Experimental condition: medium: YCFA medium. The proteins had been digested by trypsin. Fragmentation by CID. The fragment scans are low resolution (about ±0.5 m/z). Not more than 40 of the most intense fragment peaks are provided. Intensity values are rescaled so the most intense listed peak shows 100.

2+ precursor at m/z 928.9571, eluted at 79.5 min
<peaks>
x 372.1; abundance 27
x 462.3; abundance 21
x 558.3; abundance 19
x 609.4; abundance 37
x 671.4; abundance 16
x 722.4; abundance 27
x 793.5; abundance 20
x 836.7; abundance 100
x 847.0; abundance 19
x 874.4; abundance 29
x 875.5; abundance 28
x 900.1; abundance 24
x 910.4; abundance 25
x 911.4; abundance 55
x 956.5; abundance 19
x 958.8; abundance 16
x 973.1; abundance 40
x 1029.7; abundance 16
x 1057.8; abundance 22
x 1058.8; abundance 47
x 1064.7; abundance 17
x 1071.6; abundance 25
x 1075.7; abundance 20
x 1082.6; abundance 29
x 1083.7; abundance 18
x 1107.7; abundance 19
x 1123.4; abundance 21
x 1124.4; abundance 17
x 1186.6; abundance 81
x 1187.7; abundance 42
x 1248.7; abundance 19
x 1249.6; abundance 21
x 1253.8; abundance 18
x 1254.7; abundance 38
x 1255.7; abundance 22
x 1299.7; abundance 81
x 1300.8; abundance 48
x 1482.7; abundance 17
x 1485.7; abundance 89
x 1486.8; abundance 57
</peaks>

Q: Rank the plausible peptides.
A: NAWWLDDYALFMALK (confidence 99%)

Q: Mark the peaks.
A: {"b3": 372.1, "y4": 462.3, "b4": 558.3, "y5": 609.4, "b5": 671.4, "y6": 722.4, "y7": 793.5, "y13 2+": 836.7, "y8": 956.5, "y9": 1071.6, "y10": 1186.6, "y10 isotope": 1187.7, "b10": 1248.7, "y11": 1299.7, "y11 isotope": 1300.8, "y12": 1485.7, "y12 isotope": 1486.8}

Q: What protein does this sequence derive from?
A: 4-alpha-glucanotransferase (SAMN02745229_03853, A0A1M6F4T1, Butyrivibrio fibrisolvens), residues 149 to 163; the same sequence is also encoded elsewhere (other genes: 1).

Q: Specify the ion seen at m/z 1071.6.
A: The peak at m/z 1071.6 is assigned to y9, which represents the last 9 residues (DYALFMALK), charge 1+.

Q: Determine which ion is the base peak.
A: m/z: 836.7 | Ion: y13 2+ | Description: the last 13 residues (WWLDDYALFMALK), charge 2+